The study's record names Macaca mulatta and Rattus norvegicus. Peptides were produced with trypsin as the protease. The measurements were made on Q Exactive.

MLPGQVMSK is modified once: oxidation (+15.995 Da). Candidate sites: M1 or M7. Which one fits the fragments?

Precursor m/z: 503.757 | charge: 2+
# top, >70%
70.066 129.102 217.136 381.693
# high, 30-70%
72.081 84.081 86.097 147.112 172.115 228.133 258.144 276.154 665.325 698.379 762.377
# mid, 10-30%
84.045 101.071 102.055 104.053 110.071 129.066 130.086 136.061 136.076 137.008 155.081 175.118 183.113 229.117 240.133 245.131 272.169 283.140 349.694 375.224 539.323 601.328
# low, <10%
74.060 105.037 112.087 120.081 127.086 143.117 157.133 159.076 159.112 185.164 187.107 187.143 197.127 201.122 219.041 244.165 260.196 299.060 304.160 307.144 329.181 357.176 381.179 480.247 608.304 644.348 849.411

On the basis of y7^2+ at 381.693, y6 at 665.325 and y7 at 762.377, the site that fits is M7, not M1. The modification is located at M7, i.e. MLPGQVM(ox)SK.

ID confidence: 99%
Ion assignments:
147.112  y1 +K
381.179  y3 +M(ox)S
480.247  y4 +V
608.304  y5 +Q
665.325  y6 +G
762.377  y7 +P
381.693  y7^2+
245.131  b2 +ML
129.102  y1-H2O
130.086  y1-NH3
601.328  y6-CH4SO
698.379  y7-CH4SO
349.694  y7-CH4SO^2+
217.136  a2
127.086  int(PG-CO)
155.081  int(PG)
228.133  int(QV)
283.140  int(PGQ)
70.066  Imm-P
72.081  Imm-V
84.045  Imm-Q-NH3
84.081  Imm-K-NH3
86.097  Imm-L/I
101.071  Imm-Q
104.053  Imm-M